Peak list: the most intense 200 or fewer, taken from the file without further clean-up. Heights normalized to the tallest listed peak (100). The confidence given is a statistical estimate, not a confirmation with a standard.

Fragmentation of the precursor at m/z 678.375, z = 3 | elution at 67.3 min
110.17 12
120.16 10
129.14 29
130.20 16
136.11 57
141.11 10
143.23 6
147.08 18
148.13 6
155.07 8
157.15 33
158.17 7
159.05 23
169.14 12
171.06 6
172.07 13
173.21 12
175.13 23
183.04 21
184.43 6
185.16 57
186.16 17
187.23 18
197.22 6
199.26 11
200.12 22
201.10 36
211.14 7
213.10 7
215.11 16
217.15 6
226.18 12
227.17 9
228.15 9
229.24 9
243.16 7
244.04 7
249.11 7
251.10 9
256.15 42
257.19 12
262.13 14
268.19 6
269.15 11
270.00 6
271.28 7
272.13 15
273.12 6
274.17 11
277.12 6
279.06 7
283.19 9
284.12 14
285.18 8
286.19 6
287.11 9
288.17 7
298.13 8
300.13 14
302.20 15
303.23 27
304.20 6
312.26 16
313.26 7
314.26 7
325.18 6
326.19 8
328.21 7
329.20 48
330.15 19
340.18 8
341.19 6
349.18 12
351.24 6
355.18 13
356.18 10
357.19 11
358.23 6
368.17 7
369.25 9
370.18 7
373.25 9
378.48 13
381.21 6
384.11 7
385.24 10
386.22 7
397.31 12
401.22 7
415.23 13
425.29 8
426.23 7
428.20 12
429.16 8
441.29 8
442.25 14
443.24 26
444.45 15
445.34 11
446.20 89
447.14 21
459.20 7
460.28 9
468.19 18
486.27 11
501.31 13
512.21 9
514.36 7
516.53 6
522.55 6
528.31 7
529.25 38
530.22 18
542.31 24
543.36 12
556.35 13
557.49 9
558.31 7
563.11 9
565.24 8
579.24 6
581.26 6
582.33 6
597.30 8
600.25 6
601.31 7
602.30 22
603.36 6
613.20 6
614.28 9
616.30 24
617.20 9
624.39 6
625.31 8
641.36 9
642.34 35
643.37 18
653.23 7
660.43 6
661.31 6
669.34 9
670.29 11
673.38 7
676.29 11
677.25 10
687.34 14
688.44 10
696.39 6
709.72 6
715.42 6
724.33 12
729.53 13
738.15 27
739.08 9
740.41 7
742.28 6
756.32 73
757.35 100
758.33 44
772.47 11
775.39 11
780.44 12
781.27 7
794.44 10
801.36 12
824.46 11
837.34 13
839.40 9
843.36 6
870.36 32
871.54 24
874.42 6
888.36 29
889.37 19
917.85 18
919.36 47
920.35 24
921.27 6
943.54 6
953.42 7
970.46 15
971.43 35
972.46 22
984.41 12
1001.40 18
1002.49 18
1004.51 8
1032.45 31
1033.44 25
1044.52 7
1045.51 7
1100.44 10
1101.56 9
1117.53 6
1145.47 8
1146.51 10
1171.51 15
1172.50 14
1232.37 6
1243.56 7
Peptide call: RAQSVVDYLISK[Carbamidomethyl]GIPSDK (confidence 0.75)
Interpreted peaks:
- 136.11: Imm-Y
- 147.08: y1
- 200.12: a2
- 228.15: b2
- 244.04: y2-H2O
- 262.13: y2
- 349.18: y3
- 428.20: y4-H2O
- 443.24: b4
- 446.20: y4
- 447.14: y4 13C
- 460.28: b8++
- 501.31: y9++
- 616.30: y6
- 617.20: y6 13C
- 641.36: b6
- 756.32: b7
- 794.44: b14++
- 801.36: y7
- 839.40: y15++
- 888.36: y8
- 889.37: y8 13C
- 919.36: b8
- 920.35: b8 13C
- 1032.45: b9
- 1033.44: b9 13C

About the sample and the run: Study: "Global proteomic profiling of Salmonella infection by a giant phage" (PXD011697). Species: Salmonella phage SPN3US. Sample details: material: cells; medium: M9CA medium with glucose. Enzyme used for proteolysis: trypsin. Acquired on Orbitrap Fusion Lumos. Fragments were measured at unit resolution, so match them within 0.5 m/z.